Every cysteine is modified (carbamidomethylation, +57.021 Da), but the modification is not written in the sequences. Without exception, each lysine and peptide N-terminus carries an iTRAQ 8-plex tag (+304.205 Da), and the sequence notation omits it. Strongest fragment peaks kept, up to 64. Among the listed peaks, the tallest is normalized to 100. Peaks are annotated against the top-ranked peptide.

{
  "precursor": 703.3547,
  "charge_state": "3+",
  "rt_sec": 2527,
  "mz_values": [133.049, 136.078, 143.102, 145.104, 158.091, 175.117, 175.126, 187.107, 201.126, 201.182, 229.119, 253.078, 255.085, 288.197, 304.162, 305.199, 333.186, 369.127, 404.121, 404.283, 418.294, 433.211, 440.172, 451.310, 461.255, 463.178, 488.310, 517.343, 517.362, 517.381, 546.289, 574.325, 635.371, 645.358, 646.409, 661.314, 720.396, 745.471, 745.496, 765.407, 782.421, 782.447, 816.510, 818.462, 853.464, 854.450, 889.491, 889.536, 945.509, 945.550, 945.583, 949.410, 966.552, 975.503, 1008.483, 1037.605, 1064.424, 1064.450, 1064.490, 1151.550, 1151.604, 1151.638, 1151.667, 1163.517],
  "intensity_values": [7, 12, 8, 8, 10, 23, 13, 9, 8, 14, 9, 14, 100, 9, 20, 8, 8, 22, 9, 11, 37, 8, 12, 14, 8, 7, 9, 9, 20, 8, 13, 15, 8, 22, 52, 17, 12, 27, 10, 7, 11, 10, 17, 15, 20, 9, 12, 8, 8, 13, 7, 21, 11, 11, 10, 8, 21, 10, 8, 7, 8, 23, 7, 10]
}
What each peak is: 646.409 (b3) | 418.294 (b1) | 745.471 (b4) | 175.117 (y1) | 1064.424 (y8) | 949.410 (y7) | 304.162 (y2) | 517.362 (b2) | 661.314 (y5) | 816.510 (b5) | 546.289 (y4) | 945.550 (b6) | 1163.517 (y9) | 158.091 (y1-NH3) | 404.121 (int(DCQ)) | 433.211 (y3)
First choice: LVEVAEVDCQDIEER
Confidence in the match: firm, 99%
Competing matches: none in contention
Elemental formula: C81[13C]7H146N23[15N]O33S | Monoisotopic mass: 2107.0410 Da | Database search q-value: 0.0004 | Taxon: Felis catus | Neutral mass: 2107.042 Da

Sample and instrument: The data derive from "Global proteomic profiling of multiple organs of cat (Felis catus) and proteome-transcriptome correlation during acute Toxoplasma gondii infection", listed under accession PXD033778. Organism(s): Felis catus. Recorded for this sample: time: 7 days post-infection. The protease used was trypsin. Recorded on TripleTOF 5600.